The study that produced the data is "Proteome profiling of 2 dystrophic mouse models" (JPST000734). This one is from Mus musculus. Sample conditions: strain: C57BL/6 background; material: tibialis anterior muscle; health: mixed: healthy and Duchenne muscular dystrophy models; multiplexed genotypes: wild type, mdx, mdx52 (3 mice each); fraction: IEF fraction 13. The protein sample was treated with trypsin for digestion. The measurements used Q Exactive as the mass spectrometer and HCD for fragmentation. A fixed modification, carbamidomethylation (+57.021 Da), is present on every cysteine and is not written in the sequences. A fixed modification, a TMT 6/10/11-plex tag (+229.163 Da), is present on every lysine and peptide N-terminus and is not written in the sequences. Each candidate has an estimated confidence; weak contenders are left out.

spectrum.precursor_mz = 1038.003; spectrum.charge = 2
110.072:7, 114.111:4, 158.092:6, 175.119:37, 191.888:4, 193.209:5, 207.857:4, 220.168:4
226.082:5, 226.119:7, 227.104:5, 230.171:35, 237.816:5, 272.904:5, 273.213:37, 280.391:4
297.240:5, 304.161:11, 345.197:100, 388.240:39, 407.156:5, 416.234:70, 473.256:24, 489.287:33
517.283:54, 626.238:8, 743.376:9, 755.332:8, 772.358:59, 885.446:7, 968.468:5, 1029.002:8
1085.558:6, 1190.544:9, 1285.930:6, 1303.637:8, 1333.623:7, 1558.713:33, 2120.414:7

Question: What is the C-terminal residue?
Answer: The residue is arginine (R).

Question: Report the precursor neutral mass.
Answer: 2073.991 Da, found by subtracting 1.00728 from the m/z and multiplying the difference by 2.

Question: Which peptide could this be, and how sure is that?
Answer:
  DATPESCSLLPQNEER	0.99

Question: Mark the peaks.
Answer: 345.197 b1; 416.234 b2; 772.358 y6; 517.283 b3; 388.240 a2; 175.119 y1; 230.171 whole tag; 1558.713 y13; 489.287 a3; 304.161 y2; 743.376 b5; 1303.637 b10; 1029.002 prec-H2O++; 755.332 y6-NH3; 226.119 int. PQ; 885.446 y7; 1085.558 y9; 158.092 y1-NH3; 227.104 int. PE

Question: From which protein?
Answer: Nuclear autoantigen Sp-100 (Sp100, O35892), residues 207 to 222.

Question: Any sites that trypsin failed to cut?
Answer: Count: 0.